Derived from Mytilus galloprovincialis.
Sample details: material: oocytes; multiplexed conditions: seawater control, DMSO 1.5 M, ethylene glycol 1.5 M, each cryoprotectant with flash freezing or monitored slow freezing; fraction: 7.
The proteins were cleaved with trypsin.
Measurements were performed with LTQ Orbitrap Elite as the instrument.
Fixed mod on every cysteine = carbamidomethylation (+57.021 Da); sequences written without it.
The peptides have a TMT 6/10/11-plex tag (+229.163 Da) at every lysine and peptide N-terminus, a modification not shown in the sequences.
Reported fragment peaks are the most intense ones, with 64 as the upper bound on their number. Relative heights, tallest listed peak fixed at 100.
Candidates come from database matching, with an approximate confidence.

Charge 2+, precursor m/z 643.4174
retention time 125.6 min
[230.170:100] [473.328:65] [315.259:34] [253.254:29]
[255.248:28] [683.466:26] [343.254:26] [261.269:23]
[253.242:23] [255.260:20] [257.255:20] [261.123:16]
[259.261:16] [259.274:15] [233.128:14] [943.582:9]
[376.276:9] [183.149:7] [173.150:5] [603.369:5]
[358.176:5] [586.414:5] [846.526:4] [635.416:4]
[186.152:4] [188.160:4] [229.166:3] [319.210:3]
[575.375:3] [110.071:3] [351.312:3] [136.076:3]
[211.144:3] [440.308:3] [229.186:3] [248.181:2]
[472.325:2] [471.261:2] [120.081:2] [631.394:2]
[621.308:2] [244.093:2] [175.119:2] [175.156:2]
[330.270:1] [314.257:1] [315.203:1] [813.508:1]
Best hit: IPYPLPK
How sure: near certain
Modifications: only the fixed ones | Calculated mass: 1284.8211 Da | Bond coverage: 6 of 6 | Source protein: Aminopeptidase (MGAL_10B019629, A0A8B6D196) | Taxon: Mytilus galloprovincialis | Precursor neutral mass: 1284.820 Da | Order not fixed by the main ion series: none
Fragment annotation: whole tag at 230.17, y2 at 473.33, a1 at 315.26, y4 at 683.47, b1 at 343.25, y6 at 943.58, y1 at 376.28, b3 at 603.37, internal-PYP at 358.18, y3 at 586.41, y5 at 846.53, a3 at 575.38, imm Y at 136.08, b2 at 440.31, internal-PYPL at 471.26, b5 at 813.51